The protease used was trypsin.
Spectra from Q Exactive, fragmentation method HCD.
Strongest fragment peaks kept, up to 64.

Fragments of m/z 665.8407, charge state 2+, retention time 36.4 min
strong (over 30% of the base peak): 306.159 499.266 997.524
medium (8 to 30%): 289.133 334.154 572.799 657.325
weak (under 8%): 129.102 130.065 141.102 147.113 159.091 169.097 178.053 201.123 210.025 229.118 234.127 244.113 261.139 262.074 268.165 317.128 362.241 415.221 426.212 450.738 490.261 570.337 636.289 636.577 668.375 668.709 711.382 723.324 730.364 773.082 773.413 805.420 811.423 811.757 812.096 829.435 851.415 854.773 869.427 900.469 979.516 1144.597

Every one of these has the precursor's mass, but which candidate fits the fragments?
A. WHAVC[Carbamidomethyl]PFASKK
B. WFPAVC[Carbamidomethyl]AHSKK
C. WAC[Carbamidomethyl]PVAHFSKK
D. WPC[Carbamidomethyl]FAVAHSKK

Candidate B. The b and y ions that match come to 4 for A, 13 for B, 4 for C and 5 for D.

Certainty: 99%
Fragment annotation:
y1 147.113
y3 362.241
y5 570.337
y6 730.364
y7 829.435
y7++ 415.221
y8 900.469
y8++ 450.738
y9 997.524
y9++ 499.266
y10 1144.597
y10++ 572.799
b2 334.154
y1-H2O 129.102
y7-H2O 811.423
y9-H2O 979.516
y9-H2O++ 490.261
a2 306.159
p-NH3++ 657.325
int(PA-CO) 141.102
int(PA) 169.097
int(PAV) 268.165
int(PAVC[Carbamidomethyl]AH) 636.289
imm. W 159.091